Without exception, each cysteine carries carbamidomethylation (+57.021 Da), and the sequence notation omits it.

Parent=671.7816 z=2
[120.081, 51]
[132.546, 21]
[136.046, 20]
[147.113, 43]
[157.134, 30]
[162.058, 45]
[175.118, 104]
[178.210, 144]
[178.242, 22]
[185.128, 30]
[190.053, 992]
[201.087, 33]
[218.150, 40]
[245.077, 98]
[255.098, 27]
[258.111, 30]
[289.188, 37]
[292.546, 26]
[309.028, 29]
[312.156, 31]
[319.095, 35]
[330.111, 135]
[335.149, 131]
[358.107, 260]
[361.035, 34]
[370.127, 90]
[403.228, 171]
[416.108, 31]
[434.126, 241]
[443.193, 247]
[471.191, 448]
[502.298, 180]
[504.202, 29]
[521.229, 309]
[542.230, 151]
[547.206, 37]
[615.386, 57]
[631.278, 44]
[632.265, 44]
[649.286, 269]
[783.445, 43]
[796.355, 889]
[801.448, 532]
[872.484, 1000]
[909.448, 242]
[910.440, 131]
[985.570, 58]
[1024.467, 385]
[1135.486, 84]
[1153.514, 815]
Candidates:
1) [Acetyl]-M[Oxidation]EDIFQWCR: 0.99
PTMs: acetylation on the N-terminus and oxidation on M1 | Molecular formula: C58H83N15O18S2 | Theoretical neutral mass: 1341.5482 Da | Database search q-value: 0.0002 | Order not fixed by the main ion series: none
Fragment annotation: immonium F 120.081; a1 162.058; y1 175.118; b1 190.053; ED internal 245.077; b2-CH4SO 255.098; b2 319.095; y2 335.149; b3-CH4SO 370.127; b3-H2O 416.108; b3 434.126; y3-NH3 504.202; y3 521.229; b4 547.206; y4-H2O 631.278; y4-NH3 632.265; y4 649.286; y5 796.355; y6 909.448; y7 1024.467; y8 1153.514

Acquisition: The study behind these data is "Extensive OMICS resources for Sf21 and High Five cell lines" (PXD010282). Species listed for the study: Spodoptera frugiperda and Trichoplusia ni. Recorded for this sample: strain: High Five; material: cells; extract: tryptic peptides, high pH reversed-phase prefractionated; method: MaxQuant Andromeda peak list, HCD FTMS. Digestion enzyme: trypsin. The software merged each recognised isotope cluster into one peak at charge 1.